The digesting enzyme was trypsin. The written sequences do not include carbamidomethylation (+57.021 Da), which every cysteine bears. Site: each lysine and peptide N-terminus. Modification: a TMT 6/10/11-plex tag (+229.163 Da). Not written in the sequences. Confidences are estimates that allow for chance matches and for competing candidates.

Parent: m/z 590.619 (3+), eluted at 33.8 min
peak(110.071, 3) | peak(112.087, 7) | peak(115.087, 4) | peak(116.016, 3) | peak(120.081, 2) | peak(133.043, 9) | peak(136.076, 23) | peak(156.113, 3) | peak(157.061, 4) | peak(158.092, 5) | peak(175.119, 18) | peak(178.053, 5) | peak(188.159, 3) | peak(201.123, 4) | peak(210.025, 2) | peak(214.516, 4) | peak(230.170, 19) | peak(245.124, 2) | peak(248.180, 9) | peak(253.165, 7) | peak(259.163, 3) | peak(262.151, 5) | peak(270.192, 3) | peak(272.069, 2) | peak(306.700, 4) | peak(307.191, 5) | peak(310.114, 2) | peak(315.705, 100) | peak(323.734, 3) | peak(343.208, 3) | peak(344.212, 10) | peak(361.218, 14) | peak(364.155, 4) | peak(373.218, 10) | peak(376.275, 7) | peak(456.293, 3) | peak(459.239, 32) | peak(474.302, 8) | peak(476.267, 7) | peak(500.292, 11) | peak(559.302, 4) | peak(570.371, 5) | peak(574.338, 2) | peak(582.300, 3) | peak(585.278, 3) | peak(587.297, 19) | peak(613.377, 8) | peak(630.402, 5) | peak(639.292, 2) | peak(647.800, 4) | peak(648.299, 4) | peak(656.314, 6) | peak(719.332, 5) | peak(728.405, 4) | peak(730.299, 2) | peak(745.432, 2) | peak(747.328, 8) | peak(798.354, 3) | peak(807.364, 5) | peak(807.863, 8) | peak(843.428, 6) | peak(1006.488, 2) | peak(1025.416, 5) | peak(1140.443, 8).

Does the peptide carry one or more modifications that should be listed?
The answer is no.

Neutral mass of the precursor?
1768.835 Da, i.e. (m/z − 1.00728) × 3.

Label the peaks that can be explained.
175.119 → y1
262.151 → y2
361.218 → y3
259.163 → y4^2
630.402 → y5
315.705 → y5^2
745.432 → y6
373.218 → y6^2
656.314 → y10^2
344.212 → b1
459.239 → b2
587.297 → b3
747.328 → b4
1025.416 → b6
1140.443 → b7
158.092 → y1-17
245.124 → y2-17
343.208 → y3-18
500.292 → y4-17
613.377 → y5-17
306.700 → y5-18^2
307.191 → y5-17^2
728.405 → y6-17
843.428 → y7-17
1006.488 → y8-17
647.800 → y10-17^2
730.299 → b4-17
559.302 → a3
719.332 → a4
270.192 → internal-IR
456.293 → internal-IRVS
112.087 → Imm-R-17
133.043 → Imm-C(cam)
136.076 → Imm-Y
230.170 → whole tag
648.299 → y10-17^2 iso1

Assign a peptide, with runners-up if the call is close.
NDQCYDDIRVSR (confidence 0.99)

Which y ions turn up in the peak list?
y1, y2, y3, y4, y5, y6 and y10.

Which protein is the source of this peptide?
Coronin-1C (CORO1C, Q9ULV4), residues 20 to 31.